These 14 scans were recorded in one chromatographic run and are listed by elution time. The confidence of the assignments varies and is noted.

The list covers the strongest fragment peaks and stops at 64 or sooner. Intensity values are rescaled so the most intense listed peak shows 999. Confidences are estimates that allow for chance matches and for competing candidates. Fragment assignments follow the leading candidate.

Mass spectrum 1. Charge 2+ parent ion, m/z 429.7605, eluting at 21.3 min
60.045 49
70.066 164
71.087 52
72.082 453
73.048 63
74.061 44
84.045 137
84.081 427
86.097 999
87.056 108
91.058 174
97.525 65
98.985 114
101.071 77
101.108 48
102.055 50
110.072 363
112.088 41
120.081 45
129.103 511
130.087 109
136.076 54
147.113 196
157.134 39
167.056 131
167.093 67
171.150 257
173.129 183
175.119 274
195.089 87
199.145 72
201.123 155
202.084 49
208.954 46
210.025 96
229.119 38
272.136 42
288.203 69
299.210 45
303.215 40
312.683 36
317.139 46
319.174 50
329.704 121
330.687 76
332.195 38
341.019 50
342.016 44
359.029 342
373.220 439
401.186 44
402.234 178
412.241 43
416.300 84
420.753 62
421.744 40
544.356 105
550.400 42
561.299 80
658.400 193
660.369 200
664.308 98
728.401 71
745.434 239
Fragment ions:
  175.119 y(1)
  288.203 y(2)
  416.300 y(3)
  544.356 y(4)
  658.400 y(5)
  329.704 y(5)++
  745.434 y(6)
  373.220 y(6)++
  201.123 b(2)
  728.401 y(6)-NH3
  173.129 a(2)
  420.753 p-H2O++
  60.045 Imm-S
  84.045 Imm-Q-NH3
  84.081 Imm-K-NH3
  86.097 Imm-L/I
  87.056 Imm-N
  101.071 Imm-Q
  101.108 Imm-K
  112.088 Imm-R-NH3
Proposed peptide: LSNQKLR
How sure: 99%

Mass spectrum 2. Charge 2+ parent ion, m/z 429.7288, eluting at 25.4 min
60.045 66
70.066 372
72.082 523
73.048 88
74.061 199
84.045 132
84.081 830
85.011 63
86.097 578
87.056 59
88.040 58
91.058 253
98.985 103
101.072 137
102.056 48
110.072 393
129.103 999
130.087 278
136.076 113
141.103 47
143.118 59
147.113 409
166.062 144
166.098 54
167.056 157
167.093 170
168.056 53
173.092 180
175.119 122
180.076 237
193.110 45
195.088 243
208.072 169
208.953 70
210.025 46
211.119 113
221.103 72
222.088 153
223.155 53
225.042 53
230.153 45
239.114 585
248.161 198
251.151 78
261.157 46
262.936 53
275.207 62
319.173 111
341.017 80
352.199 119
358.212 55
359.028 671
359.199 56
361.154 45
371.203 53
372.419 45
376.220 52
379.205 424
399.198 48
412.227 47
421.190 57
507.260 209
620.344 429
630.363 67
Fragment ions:
  147.113 y(1)
  248.161 y(2)
  376.220 y(3)
  507.260 y(4)
  620.344 y(5)
  379.205 y(6)++
  239.114 b(2)
  352.199 b(3)
  129.103 y(1)-H2O
  130.087 y(1)-NH3
  230.153 y(2)-H2O
  358.212 y(3)-H2O
  221.103 b(2)-H2O
  74.061 a(1)
  211.119 a(2)
  361.154 MQT internal
  84.045 Imm-Q-NH3
  84.081 Imm-K-NH3
  86.097 Imm-L/I
  101.072 Imm-Q
  110.072 Imm-H
Proposed peptide: THIMQTK
How sure: 99%

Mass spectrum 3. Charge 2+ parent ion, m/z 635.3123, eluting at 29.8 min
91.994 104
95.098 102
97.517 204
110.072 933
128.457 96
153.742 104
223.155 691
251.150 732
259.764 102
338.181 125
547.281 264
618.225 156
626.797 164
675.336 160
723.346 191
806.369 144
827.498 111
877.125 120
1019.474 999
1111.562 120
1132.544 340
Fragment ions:
  547.281 y(5)
  675.336 y(6)
  1019.474 y(9)
  1132.544 y(10)
  251.150 b(2)
  338.181 b(3)
  723.346 b(6)
  223.155 a(2)
  626.797 p-NH3++
  110.072 Imm-H
Proposed peptide: HLSEQQPTSSR
How sure: 99%

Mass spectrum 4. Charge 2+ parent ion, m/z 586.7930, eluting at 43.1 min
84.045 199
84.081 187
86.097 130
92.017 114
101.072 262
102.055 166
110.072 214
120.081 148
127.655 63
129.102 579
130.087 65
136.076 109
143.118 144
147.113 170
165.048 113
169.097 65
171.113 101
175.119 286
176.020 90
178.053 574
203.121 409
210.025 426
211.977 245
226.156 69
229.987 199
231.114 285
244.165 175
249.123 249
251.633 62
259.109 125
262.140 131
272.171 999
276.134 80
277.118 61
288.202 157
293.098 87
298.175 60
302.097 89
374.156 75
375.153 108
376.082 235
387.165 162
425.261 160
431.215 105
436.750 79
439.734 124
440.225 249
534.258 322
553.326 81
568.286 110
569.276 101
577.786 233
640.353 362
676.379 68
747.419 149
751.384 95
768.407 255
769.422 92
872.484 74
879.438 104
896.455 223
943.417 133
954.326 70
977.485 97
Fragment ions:
  175.119 y(1)
  288.202 y(2)
  425.261 y(3)
  553.326 y(4)
  640.353 y(5)
  768.407 y(6)
  896.455 y(7)
  277.118 b(2)
  751.384 y(6)-NH3
  879.438 y(7)-NH3
  439.734 y(7)-H2O++
  440.225 y(7)-NH3++
  259.109 b(2)-H2O
  387.165 b(3)-H2O
  102.055 a(1)
  249.123 a(2)
  577.786 p-H2O++
  84.045 Imm-E-H2O
  86.097 Imm-L/I
  101.072 Imm-Q
  110.072 Imm-H
  120.081 Imm-F
Proposed peptide: EFQQSQHLR
How sure: 99%

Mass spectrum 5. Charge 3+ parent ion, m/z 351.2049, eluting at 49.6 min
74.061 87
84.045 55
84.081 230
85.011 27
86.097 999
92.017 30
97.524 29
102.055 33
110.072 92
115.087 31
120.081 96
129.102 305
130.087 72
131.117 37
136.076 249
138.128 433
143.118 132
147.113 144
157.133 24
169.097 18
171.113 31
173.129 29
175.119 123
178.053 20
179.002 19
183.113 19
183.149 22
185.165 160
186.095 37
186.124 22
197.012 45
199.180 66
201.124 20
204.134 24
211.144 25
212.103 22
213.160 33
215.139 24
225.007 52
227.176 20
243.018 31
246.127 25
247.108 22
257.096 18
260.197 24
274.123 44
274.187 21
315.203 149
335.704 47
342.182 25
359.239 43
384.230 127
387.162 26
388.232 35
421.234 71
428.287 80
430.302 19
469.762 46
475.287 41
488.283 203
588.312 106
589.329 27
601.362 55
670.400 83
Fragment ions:
  175.119 y(1)
  421.234 y(7)++
  469.762 y(8)++
  211.144 b(2)
  183.149 a(2)
  84.045 Imm-E-H2O
  86.097 Imm-L/I
  102.055 Imm-E
Proposed peptide: LPNVAPERR
How sure: 80%

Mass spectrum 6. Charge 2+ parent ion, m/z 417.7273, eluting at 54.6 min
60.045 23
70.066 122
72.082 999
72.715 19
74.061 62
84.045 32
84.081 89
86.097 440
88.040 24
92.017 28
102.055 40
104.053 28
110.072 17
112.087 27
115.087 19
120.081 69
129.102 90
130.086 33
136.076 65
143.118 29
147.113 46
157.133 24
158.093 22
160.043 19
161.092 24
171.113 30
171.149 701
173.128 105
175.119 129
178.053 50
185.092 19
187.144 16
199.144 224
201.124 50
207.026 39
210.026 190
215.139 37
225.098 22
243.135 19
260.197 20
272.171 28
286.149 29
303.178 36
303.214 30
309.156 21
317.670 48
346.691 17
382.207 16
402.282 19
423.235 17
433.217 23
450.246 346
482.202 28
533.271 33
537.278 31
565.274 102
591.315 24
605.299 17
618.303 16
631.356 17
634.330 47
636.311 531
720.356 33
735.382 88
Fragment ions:
  175.119 y(1)
  303.178 y(3)
  450.246 y(4)
  565.274 y(5)
  636.311 y(6)
  735.382 y(7)
  199.144 b(2)
  158.093 y(1)-NH3
  286.149 y(3)-NH3
  433.217 y(4)-NH3
  618.303 y(6)-H2O
  171.149 a(2)
  143.118 VA-CO internal
  171.113 VA internal
  72.082 Imm-V
  88.040 Imm-D
  112.087 Imm-R-NH3
  120.081 Imm-F
Proposed peptide: VVADFGAR
How sure: 99%

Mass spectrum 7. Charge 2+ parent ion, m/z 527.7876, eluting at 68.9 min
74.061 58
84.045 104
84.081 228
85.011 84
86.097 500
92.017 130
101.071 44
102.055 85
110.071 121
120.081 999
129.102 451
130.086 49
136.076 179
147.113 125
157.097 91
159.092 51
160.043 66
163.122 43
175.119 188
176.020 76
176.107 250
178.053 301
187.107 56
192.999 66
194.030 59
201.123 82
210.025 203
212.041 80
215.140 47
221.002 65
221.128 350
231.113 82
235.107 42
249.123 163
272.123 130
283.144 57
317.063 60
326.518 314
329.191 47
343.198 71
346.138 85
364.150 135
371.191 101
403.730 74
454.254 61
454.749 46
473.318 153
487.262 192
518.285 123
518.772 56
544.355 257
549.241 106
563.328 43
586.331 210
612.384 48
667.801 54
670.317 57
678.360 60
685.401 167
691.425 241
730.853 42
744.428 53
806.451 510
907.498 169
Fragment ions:
  147.113 y(1)
  473.318 y(4)
  544.355 y(5)
  691.425 y(6)
  806.451 y(7)
  403.730 y(7)++
  907.498 y(8)
  454.254 y(8)++
  249.123 b(2)
  364.150 b(3)
  129.102 y(1)-H2O
  130.086 y(1)-NH3
  231.113 b(2)-H2O
  346.138 b(3)-H2O
  221.128 a(2)
  74.061 Imm-T
  84.081 Imm-K-NH3
  120.081 Imm-F
Proposed peptide: FTDFAAVRK
How sure: 99%

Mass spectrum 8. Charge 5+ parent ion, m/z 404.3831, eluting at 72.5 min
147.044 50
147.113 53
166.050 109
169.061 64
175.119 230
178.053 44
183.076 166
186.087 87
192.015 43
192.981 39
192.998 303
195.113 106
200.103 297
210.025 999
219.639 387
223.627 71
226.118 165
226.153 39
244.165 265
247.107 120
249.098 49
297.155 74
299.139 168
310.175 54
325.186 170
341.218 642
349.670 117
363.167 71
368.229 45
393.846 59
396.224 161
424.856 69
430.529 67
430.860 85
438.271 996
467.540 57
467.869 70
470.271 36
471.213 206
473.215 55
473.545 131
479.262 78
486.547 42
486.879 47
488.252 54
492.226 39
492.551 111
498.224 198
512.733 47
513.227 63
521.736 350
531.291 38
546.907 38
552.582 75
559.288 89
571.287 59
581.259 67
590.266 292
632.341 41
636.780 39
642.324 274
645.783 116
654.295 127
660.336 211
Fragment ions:
  175.119 y(1)
  223.627 y(3)++
  349.670 y(5)++
  471.213 y(8)++
  521.736 y(9)++
  590.266 y(10)++
  393.846 y(10)+++
  654.295 y(11)++
  498.224 y(13)+++
  552.582 y(14)+++
  200.103 b(2)
  363.167 b(3)
  486.547 b(13)+++
  512.733 y(9)-H2O++
  513.227 y(9)-NH3++
  581.259 y(10)-H2O++
  645.783 y(11)-NH3++
  183.076 b(2)-NH3
  486.879 b(13)+++ isotope
Proposed peptide: AQYYGQQHTGGEHDRDR
How sure: 99%

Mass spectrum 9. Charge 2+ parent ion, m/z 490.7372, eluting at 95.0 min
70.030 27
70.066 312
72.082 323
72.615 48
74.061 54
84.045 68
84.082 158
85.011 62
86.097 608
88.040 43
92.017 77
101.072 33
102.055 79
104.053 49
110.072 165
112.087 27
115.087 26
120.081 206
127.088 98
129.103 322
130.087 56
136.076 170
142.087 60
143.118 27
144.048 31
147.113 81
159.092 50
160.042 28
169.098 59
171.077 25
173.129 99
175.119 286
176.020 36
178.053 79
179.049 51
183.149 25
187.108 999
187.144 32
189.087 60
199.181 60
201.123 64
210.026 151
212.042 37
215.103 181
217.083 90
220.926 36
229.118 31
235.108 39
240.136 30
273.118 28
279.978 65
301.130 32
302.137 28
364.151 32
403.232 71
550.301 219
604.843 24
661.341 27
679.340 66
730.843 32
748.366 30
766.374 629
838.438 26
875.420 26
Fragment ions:
  175.119 y(1)
  403.232 y(3)
  550.301 y(4)
  679.340 y(5)
  766.374 y(6)
  215.103 b(2)
  302.137 b(3)
  273.118 y(2)-NH3
  661.341 y(5)-H2O
  748.366 y(6)-H2O
  88.040 a(1)
  187.108 a(2)
  189.087 SE-CO internal
  201.123 LD-CO internal
  217.083 SE internal
  229.118 LD internal
  364.151 SEF internal
  72.082 Imm-V
  84.045 Imm-E-H2O
  86.097 Imm-L/I
  102.055 Imm-E
  112.087 Imm-R-NH3
  120.081 Imm-F
Proposed peptide: DVSEFLDR
How sure: 99%

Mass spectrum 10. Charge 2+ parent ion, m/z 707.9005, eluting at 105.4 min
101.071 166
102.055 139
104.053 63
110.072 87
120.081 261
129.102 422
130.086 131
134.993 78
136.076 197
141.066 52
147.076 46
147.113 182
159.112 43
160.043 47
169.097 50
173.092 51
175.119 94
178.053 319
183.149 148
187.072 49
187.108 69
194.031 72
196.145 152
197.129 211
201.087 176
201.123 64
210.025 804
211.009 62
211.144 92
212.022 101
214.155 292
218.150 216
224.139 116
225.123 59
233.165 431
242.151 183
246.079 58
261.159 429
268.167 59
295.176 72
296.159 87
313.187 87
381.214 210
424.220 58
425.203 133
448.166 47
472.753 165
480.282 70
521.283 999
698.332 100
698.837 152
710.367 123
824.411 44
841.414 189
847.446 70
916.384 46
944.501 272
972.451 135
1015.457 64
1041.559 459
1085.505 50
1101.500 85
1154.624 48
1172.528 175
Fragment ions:
  147.113 y(1)
  218.150 y(2)
  847.446 y(8)
  944.501 y(9)
  472.753 y(9)++
  1041.559 y(10)
  521.283 y(10)++
  1154.624 y(11)
  261.159 b(2)
  129.102 y(1)-H2O
  130.086 y(1)-NH3
  201.123 y(2)-NH3
  233.165 a(2)
  101.071 Imm-Q
  102.055 Imm-E
  120.081 Imm-F
Proposed peptide: FILPPSAETLQAK
How sure: 99%
Probably co-isolated: QLAEMMTEVYAK/2 at m/z 707.34, with b(2) 242.151, b(3) 313.187, y(3) 381.214, y(4) 480.282, y(6) 710.367, y(7) 841.414, y(8) 972.451, y(9) 1101.500, y(10) 1172.528

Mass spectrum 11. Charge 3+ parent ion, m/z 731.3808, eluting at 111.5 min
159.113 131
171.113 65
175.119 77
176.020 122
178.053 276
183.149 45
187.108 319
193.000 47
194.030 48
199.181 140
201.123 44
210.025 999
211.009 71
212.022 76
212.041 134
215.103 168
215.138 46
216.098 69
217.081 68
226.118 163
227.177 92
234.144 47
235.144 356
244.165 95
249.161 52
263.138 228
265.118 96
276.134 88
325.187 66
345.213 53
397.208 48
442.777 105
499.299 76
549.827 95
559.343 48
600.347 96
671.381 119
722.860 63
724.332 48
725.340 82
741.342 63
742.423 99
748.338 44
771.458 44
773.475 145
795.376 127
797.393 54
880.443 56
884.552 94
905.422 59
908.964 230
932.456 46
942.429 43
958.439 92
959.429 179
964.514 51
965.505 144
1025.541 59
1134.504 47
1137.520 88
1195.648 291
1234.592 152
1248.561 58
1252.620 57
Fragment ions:
  175.119 y(1)
  499.299 y(5)
  600.347 y(6)
  671.381 y(7)
  742.423 y(8)
  1195.648 y(12)
  880.443 y(17)++
  908.964 y(18)++
  965.505 y(19)++
  263.138 b(2)
  235.144 a(2)
  325.187 PIN internal
Proposed peptide: VYIGSFSDKPINEAATGPIGR
How sure: 90%

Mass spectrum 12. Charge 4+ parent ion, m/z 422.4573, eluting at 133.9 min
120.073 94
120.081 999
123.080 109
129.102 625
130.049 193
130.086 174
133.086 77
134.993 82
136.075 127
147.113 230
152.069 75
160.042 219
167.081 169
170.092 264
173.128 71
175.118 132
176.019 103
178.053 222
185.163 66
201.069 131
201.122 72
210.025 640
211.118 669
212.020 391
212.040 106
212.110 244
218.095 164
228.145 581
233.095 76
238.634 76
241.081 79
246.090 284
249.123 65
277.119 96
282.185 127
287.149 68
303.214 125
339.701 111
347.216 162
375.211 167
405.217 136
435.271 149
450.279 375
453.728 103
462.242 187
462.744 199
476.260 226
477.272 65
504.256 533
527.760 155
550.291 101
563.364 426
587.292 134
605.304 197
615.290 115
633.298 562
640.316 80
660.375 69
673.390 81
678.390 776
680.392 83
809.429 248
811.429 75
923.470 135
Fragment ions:
  147.113 y(1)
  303.214 y(2)
  450.279 y(3)
  563.364 y(4)
  282.185 y(4)++
  678.390 y(5)
  339.701 y(5)++
  809.429 y(6)
  405.217 y(6)++
  923.470 y(7)
  462.242 y(7)++
  527.760 y(8)++
  228.145 b(2)
  375.211 b(3)
  504.256 b(4)
  633.298 b(5)
  129.102 y(1)-H2O
  130.086 y(1)-NH3
  660.375 y(5)-H2O
  453.728 y(7)-NH3++
  211.118 b(2)-NH3
  615.290 b(5)-H2O
  347.216 a(3)
  476.260 a(4)
  605.304 a(5)
  218.095 MN-CO internal
  246.090 MN internal
  249.123 FE-CO internal
  277.119 FE internal
  120.081 Imm-F
  462.744 y(7)++ isotope
Proposed peptide: ARFEEMNMDLFRK
How sure: 99%

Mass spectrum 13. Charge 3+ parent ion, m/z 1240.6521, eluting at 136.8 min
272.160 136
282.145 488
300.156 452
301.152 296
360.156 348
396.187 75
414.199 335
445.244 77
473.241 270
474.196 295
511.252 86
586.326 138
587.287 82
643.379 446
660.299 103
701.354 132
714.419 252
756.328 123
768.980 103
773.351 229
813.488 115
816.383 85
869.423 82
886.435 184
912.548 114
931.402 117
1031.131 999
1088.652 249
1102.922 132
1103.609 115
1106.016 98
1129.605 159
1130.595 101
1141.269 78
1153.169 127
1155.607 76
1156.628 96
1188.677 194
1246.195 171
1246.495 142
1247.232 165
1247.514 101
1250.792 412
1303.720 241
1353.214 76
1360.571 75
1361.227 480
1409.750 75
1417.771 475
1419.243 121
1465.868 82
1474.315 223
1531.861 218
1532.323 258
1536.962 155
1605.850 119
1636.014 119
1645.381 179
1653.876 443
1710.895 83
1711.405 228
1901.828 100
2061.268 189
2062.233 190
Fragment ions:
  643.379 y(6)
  714.419 y(7)
  813.488 y(8)
  912.548 y(9)
  1250.792 y(12)
  1536.962 y(15)
  768.980 y(15)++
  1636.014 y(16)
  2061.268 y(20)
  1031.131 y(20)++
  1088.652 y(21)++
  1153.169 y(22)++
  1188.677 y(23)++
  1246.195 y(24)++
  1303.720 y(25)++
  1361.227 y(26)++
  1417.771 y(27)++
  1474.315 y(28)++
  1653.876 y(31)++
  1710.895 y(32)++
  300.156 b(3)
  414.199 b(4)
  511.252 b(5)
  773.351 b(7)
  886.435 b(8)
  1645.381 y(31)-NH3++
  282.145 b(3)-H2O
  396.187 b(4)-H2O
  756.328 b(7)-NH3
  869.423 b(8)-NH3
  272.160 a(3)
  301.152 SVN internal
  360.156 PFD internal
  473.241 PFDL internal
  586.326 PFDLL internal
  701.354 PFDLLD internal
  1711.405 y(32)++ isotope
Proposed peptide: (ac)-ASVNPFDLLDDDAEDPSQIVASKPLKVVAPVQTAK
How sure: 99%

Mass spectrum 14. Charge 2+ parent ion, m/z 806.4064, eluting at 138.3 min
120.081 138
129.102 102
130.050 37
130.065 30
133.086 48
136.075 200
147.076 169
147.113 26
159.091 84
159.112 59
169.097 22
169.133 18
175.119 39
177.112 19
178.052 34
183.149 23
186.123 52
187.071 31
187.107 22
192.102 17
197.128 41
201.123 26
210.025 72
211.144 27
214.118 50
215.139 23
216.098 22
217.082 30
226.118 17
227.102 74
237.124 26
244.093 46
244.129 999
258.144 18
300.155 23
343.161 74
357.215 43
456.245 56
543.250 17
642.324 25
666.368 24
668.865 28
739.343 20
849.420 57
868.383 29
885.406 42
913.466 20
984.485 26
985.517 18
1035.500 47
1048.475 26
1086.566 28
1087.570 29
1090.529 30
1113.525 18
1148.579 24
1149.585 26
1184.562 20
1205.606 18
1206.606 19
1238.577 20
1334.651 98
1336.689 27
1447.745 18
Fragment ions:
  147.076 y(1)
  244.129 y(2)
  357.215 y(3)
  214.118 b(2)
  343.161 b(3)
  456.245 b(4)
  642.324 b(5)
  885.406 b(7)
  984.485 b(8)
  1113.525 b(9)
  1184.562 b(10)
  130.050 y(1)-NH3
  226.118 y(2)-H2O
  227.102 y(2)-NH3
  739.343 b(6)-NH3
  868.383 b(7)-NH3
  1238.577 b(11)-NH3
  186.123 a(2)
  183.149 LP-CO internal
  211.144 LP internal
  216.098 NE-CO internal
  244.093 NE internal
  300.155 VEA internal
  159.091 Imm-W
Proposed peptide: NVELWNEVEAALPQ
How sure: 99%

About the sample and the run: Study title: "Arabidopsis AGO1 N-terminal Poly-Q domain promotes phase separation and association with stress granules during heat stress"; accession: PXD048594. Sampled organism(s): Arabidopsis thaliana. Peptides were generated by digestion with trypsin. Spectrometer: Q Exactive Plus.